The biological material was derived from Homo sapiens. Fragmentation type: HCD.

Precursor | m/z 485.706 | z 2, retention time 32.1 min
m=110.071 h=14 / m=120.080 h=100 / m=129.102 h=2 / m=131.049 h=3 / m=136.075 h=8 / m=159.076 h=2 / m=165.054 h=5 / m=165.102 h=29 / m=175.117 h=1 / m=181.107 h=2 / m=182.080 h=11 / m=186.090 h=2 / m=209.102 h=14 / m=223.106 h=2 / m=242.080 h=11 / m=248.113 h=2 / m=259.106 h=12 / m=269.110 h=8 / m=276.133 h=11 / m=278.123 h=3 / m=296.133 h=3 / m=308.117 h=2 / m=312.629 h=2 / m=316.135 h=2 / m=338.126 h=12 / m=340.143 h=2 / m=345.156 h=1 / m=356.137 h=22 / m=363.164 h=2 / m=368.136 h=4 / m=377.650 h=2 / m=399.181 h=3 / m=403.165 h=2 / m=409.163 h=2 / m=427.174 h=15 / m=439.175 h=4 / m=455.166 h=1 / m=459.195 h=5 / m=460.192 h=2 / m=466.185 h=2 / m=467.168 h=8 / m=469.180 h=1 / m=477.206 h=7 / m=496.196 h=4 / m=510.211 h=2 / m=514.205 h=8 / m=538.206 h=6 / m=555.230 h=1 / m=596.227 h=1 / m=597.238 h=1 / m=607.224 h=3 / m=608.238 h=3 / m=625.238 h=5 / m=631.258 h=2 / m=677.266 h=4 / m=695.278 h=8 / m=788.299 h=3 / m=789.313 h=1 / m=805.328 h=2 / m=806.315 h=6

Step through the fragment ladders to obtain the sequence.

Charge 2+ and m/z 485.706 put the neutral mass of the precursor at 969.397 Da.

y ions read from the C-terminal end; the starting point is water plus a proton (19.018):
y1 182.080: +163.062 = Y
y2 269.110: +87.030 = S
y4 477.206: +208.096 = a gap that may be A + H (this step gives no order)
y5 608.238: +131.032 = M
y6 695.278: +87.040 = S
Remainder from the last y ion to MH+: 275.13 = a gap that may be F + Q, or K + M(+15.99) (this step gives no order)

Start at 1.007 (a proton) and follow the b series from the N-terminus:
b2 276.133: +275.126 = a gap that may be F + Q, or K + M(+15.99) (this step gives no order)
b3 363.164: +87.031 = S
b5 631.258: +268.094 = a gap that may be H + M (this step gives no order)
The whole peptide (MH+ - H2O) lies 321.14 above the last b ion, matching an open gap

The complement of y 477.206 lies 137.05 from b 631.258: H
The complement of y 269.110 lies 71.04 from b 631.258: A

These steps get as far as <gap 275.126>SMHASY, leaving the gaps open.

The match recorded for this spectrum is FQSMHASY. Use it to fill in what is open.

The gap of 275.126 is FQ, calculated 275.127.
The peptide's calculated mass is 969.401 Da.

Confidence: very strong, 99%
Annotation: 182.080: y1, 269.110: y2, 477.206: y4, 608.238: y5, 695.278: y6, 276.133: b2, 363.164: b3, 631.258: b5, 316.135: b5^2, 459.195: y4-H2O, 677.266: y6-H2O, 805.328: y7-H2O, 806.315: y7-NH3, 403.165: y7-H2O^2, 259.106: b2-NH3, 345.156: b3-H2O, 159.076: int(AS), 181.107: int(HA-CO), 209.102: int(HA), 278.123: int(HAS-H2O), 296.133: int(HAS), 338.126: int(SMH-H2O), 340.143: int(MHA), 356.137: int(SMH), 427.174: int(SMHA), 110.071: imm(H), 120.080: imm(F), 136.075: imm(Y)